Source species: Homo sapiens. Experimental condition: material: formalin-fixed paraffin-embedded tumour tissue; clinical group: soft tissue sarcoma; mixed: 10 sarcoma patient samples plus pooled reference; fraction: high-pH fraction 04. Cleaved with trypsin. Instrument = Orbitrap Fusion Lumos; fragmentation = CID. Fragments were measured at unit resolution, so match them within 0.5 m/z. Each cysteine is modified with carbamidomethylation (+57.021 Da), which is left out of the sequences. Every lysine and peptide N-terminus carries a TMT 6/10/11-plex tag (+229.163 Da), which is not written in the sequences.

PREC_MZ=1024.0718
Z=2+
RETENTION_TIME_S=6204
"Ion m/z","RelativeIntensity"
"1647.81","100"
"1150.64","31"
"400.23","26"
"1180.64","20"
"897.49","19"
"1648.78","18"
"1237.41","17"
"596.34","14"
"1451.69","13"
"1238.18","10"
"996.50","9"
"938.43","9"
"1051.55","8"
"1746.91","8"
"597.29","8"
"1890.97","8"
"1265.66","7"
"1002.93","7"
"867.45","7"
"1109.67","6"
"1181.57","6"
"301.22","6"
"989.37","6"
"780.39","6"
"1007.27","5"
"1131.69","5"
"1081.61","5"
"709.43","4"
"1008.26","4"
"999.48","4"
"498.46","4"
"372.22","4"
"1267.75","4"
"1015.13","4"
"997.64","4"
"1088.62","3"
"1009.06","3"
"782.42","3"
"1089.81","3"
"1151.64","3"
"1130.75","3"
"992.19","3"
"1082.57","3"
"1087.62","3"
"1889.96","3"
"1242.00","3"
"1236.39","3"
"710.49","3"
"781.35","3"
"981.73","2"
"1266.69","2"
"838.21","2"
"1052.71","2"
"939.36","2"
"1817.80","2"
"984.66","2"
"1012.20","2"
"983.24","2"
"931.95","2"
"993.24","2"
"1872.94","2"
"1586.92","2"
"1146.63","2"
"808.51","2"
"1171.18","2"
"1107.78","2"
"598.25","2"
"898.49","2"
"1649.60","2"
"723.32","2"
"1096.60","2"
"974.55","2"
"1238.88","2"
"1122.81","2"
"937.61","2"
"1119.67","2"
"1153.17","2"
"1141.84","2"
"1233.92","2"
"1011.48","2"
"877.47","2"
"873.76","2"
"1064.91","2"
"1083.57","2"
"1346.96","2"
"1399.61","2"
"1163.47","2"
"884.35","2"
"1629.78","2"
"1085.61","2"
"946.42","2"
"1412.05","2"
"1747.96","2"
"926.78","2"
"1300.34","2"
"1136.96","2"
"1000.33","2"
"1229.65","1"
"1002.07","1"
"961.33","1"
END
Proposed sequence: AVPVWDVLASGYVSGAAR (99%)
Modified residues: only the fixed ones; Formula: C91[13C]4H148N23[15N]O26; Monoisotopic mass: 2046.1101 Da; Precursor error: +9.2 ppm; Cleavages seen: 12 of 17; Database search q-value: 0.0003; From protein: Epiplakin (EPPK1, P58107); Position in protein: 4670-4687; Residues whose order the peaks leave open: P3-V4, Y12-V13, S14-A17
Identified fragments: 723.32 -> y7+, 780.39 -> y8+, 867.45 -> y9+, 938.43 -> y10+, 1051.55 -> y11+, 1150.64 -> y12+, 1265.66 -> y13+, 1451.69 -> y14+, 1647.81 -> y16+, 1746.91 -> y17+, 301.22 -> b1+, 400.23 -> b2+, 596.34 -> b4+, 782.42 -> b5+, 897.49 -> b6+, 996.50 -> b7+, 1109.67 -> b8+, 1180.64 -> b9+, 1267.75 -> b10+, 1586.92 -> b13+, 1872.94 -> b17+, 372.22 -> a2+, 1081.61 -> a8+, 1015.13 -> prec-H2O++, 781.35 -> y8+ isotope, 898.49 -> b6+ isotope, 939.36 -> y10+ isotope, 997.64 -> b7+ isotope, 1052.71 -> y11+ isotope, 1151.64 -> y12+ isotope, 1181.57 -> b9+ isotope, 1266.69 -> y13+ isotope, 1648.78 -> y16+ isotope, 1747.96 -> y17+ isotope